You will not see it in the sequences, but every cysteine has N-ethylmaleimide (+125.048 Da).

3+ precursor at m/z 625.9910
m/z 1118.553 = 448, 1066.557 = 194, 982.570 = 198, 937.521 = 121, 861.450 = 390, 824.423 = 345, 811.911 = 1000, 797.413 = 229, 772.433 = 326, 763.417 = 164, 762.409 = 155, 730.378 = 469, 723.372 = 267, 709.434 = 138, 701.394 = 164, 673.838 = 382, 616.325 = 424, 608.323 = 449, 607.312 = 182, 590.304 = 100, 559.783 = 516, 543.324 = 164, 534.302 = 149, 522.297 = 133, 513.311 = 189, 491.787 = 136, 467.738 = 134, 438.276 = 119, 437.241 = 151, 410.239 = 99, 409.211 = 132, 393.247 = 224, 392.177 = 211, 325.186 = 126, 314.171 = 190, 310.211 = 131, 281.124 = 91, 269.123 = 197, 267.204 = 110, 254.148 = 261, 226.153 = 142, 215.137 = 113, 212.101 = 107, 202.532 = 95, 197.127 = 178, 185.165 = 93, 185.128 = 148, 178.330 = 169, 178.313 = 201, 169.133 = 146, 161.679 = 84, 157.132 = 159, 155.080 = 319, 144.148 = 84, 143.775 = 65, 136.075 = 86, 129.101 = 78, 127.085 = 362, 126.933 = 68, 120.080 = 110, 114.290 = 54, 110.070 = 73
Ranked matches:
  GPVYIDLPSHSLSTFSR	0.99
Modified residues: none | Formula: C85H130N22O26 | Monoisotopic mass: 1874.9527 Da | Precursor mass error: -0.8 ppm | Order not fixed by the main ion series: G1-P2, P8-S9, S11-R17
Peak assignments: 797.41 (y7); 467.74 (y8(2+)); 1118.55 (y10); 559.78 (y10(2+)); 616.33 (y11(2+)); 673.84 (y12(2+)); 730.38 (y13(2+)); 811.91 (y14(2+)); 861.45 (y15(2+)); 155.08 (b2); 254.15 (b3); 607.31 (y11-H2O(2+)); 127.09 (a2); 226.15 (a3); 169.13 (int PV-CO); 197.13 (int PV); 392.18 (int YID); 110.07 (imm H); 120.08 (imm F); 136.08 (imm Y)

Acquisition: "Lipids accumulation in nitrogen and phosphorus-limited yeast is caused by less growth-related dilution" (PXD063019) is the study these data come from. The study's record names Yarrowia lipolytica and Rhodotorula toruloides. Recorded for this sample: strain: IFO0880; material: cells; method: label-free data-dependent acquisition, Orbitrap Fusion Lumos. Enzyme: trypsin. The technique used to fragment the peptides was HCD.